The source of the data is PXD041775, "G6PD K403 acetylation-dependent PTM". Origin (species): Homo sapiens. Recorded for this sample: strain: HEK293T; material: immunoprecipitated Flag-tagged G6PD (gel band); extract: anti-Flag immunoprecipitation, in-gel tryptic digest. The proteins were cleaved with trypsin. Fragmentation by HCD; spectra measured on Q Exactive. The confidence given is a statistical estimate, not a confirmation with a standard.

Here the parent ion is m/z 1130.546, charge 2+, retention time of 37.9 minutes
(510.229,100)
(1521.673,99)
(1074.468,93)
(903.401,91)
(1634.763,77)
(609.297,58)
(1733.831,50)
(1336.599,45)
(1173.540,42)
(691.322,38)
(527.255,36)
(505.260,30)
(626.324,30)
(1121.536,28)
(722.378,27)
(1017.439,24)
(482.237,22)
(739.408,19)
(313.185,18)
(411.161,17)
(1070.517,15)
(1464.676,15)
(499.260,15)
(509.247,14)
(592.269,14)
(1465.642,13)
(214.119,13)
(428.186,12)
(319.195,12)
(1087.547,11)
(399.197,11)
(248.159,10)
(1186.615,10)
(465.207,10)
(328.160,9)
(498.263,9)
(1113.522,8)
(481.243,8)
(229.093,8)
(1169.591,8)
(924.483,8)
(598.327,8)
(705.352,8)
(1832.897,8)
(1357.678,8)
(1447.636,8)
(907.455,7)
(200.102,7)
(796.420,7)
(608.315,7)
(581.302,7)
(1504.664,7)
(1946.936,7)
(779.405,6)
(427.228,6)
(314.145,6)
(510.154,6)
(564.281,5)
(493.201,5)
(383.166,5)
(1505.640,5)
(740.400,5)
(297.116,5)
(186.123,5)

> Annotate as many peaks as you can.
- 248.16: y2
- 319.20: y3
- 505.26: y5
- 691.32: y7
- 903.40: y9
- 1017.44: y10
- 1074.47: y11
- 1173.54: y12
- 1336.60: y13
- 1521.67: y15
- 1634.76: y16
- 1733.83: y17
- 1832.90: y18
- 1946.94: y19
- 200.10: b2
- 314.15: b3
- 428.19: b4
- 527.26: b5
- 626.32: b6
- 739.41: b7
- 796.42: b8
- 924.48: b9
- 1087.55: b10
- 1186.62: b11
- 1357.68: b13
- 1447.64: y14-NH3
- 1504.66: y15-NH3
- 297.12: b3-NH3
- 411.16: b4-NH3
- 509.25: b5-H2O
- 510.23: b5-NH3
- 608.32: b6-H2O
- 609.30: b6-NH3
- 722.38: b7-NH3
- 779.41: b8-NH3
- 907.46: b9-NH3
- 1070.52: b10-NH3
- 1169.59: b11-NH3
- 499.26: a5
- 598.33: a6
- 1121.54: precursor-H2O++
- 186.12: internal NV-CO
- 214.12: internal NV
- 229.09: internal NN
- 313.19: internal NVV
- 328.16: internal NNV
- 399.20: internal ANNV
- 427.23: internal NNVV

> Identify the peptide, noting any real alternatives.
QANNVVLGQYVGNPDGEGEATK, very high, 99%